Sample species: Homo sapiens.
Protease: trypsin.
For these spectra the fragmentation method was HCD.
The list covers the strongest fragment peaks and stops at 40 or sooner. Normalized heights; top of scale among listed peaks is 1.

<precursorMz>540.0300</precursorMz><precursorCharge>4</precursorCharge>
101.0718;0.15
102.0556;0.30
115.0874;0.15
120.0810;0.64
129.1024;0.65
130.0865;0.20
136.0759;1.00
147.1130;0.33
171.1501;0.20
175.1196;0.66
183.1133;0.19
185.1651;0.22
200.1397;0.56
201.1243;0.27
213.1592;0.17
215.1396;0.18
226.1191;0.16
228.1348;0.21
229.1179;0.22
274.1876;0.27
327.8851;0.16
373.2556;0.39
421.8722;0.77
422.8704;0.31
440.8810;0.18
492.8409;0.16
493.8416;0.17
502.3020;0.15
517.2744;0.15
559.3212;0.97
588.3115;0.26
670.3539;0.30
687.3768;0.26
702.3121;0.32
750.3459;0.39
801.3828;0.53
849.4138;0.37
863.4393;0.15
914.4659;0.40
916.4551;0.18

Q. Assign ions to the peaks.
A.
| m/z | ion |
|---|---|
| 101.0718 | imm. Q |
| 102.0556 | imm. E |
| 175.1196 | y1 |
| 274.1876 | y2 |
| 373.2556 | y3 |
| 502.3020 | y4 |
| 559.3212 | y5 |
| 670.3539 | y6-NH3 |
| 687.3768 | y6 |
| 702.3121 | b6 |
| 801.3828 | b7 |
| 914.4659 | b8 |
| 916.4551 | y8 |

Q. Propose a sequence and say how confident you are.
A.
#1 M[Oxidation]AKPEEVLVVENDQGEVVR (confidence 90%)

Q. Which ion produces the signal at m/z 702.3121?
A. The m/z 702.3121 peak is b6, meaning the first 6 residues (MAKPEE), charge 1+.

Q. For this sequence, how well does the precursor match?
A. +5.8 ppm, based on a calculated m/z of 540.0269.

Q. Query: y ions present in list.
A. y1, y2, y3, y4, y5, y6 and y8.

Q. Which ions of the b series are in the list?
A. b6, b7 and b8.